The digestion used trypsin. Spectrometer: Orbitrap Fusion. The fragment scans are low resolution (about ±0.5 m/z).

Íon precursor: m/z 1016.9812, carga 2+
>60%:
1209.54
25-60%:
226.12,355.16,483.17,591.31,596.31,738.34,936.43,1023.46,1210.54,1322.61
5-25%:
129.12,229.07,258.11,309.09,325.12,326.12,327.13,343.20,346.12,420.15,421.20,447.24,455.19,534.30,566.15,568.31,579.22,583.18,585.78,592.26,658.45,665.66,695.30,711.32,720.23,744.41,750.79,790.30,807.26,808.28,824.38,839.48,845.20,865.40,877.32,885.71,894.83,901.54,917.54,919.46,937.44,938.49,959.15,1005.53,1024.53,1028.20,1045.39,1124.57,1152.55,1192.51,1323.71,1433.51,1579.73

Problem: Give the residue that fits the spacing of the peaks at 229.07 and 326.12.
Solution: A gap of 97.05 fits proline (P), residue mass 97.05.

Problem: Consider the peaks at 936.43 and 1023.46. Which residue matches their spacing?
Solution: Measured gap 87.03 versus residue mass 87.03: a match to serine (S).

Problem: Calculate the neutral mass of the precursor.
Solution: 2031.948 Da, the result of (m/z minus 1.00728) times 2.

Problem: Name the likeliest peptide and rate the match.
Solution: NNPQEQIGESPTFGSTAQK (99%)

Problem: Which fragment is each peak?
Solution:
y1-H2O+ 129.12
b2+ 229.07
y2-NH3+ 258.11
b3-NH3+ 309.09
b3+ 326.12
y3+ 346.12
y4+ 447.24
y5+ 534.30
b5-NH3+ 566.15
b5+ 583.18
y6+ 591.31
y12-H2O++ 596.31
b6+ 711.32
y7+ 738.34
y15++ 790.30
b7-NH3+ 807.26
b7-NH3+ M+1 808.28
b7+ 824.38
y8+ 839.48
y9-NH3+ 919.46
y9+ 936.43
y9+ M+1 937.44
y10-H2O+ 1005.53
y10+ 1023.46
y10+ M+1 1024.53
y11+ 1152.55
y12-NH3+ 1192.51
y12+ 1209.54
y12+ M+1 1210.54
y13+ 1322.61
y13+ M+1 1323.71
y15+ 1579.73